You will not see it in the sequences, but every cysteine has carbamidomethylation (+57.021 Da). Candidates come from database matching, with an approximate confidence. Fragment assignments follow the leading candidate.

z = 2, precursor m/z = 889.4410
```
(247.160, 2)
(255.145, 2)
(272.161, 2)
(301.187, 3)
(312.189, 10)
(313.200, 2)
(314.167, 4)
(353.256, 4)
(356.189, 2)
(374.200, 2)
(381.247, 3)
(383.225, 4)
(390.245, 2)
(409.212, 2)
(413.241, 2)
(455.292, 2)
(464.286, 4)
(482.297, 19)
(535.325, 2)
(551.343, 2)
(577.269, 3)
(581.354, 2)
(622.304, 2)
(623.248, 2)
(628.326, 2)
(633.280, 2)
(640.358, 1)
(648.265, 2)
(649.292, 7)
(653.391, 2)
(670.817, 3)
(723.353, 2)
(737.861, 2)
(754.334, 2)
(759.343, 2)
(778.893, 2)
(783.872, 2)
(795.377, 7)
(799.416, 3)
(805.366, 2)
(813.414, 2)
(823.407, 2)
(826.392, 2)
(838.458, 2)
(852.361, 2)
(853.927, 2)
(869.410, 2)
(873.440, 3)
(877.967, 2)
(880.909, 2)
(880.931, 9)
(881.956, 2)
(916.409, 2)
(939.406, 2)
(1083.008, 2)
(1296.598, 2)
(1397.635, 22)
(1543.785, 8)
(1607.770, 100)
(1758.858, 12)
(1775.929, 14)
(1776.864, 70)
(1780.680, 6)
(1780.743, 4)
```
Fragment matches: y3 +AYR 409.212 | y11 1296.598 | y12 +T 1397.635 | y14 +PL 1607.770 | y15^2 +V 853.927 | b4 381.247 | b5 +T 482.297 | y14-H2O^2 795.377 | b5-H2O 464.286 | a4 353.256 | precursor-NH3^2 880.931 | int(PLT) 312.189
Matches:
1. AVPLTPGQTLDM[+15.9949]EAYR (90%)
Mods: oxidation on M12 | Calculated monoisotopic mass: 1776.8716 Da | Intensity explained: 46% | Bonds covered: 5 of 15 | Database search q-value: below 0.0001 | Observed mass: 1776.867 Da

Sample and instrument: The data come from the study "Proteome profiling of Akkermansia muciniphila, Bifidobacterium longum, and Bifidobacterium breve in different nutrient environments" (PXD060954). This one is from Akkermansia muciniphila ATCC BAA-835. Recorded for this sample: strain: ATCC BAA-835; treatment: monoculture; medium: BHI base medium; material: cell pellet; time: 24 h. Enzyme used for proteolysis: trypsin. Data were collected on timsTOF Pro.